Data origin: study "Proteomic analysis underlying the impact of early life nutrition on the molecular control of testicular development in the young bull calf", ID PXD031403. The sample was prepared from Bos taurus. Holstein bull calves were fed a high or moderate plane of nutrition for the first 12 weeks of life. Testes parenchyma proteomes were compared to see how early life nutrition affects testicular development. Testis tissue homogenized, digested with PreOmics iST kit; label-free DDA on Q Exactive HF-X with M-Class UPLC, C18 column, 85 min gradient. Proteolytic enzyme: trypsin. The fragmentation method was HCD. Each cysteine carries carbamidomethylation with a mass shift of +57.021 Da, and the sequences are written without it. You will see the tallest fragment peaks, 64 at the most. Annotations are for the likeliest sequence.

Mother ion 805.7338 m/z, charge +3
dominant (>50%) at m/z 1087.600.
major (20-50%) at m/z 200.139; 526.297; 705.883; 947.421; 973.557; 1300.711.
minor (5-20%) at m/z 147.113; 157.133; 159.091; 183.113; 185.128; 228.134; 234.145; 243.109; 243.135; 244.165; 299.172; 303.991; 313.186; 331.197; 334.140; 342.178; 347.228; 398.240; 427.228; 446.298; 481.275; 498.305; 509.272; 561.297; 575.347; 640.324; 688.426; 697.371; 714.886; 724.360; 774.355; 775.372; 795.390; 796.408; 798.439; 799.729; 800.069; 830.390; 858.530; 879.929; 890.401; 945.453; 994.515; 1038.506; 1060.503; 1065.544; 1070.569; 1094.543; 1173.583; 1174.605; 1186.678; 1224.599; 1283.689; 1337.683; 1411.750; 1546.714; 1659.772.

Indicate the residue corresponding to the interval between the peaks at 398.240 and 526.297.
The difference is 128.057, which corresponds to glutamine (Q), residue mass 128.059.

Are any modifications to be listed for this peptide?
No, there is none to report.

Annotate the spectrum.
  147.113 y1 +K
  244.165 y2 +P
  331.197 y3 +S
  775.372 y7
  890.401 y8 +D
  947.421 y9 +G
  1060.503 y10 +L
  1173.583 y11 +L
  1546.714 y14 +DEE
  1659.772 y15 +I
  830.390 y15++
  879.929 y16++ +V
  945.453 y17++ +M
  228.134 b2 +QV
  398.240 b4 +LG
  526.297 b5 +Q
  313.186 y3-H2O
  509.272 b5-NH3
  1224.599 b11-H2O
  1337.683 b12-H2O
  200.139 a2
  498.305 a5
  799.729 precursor-H2O+++
  299.172 int(LGQ)
  800.069 precursor-H2O+++ M+1

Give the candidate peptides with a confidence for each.
  QVLGQMVIDEELLGDGHSYSPK | 99%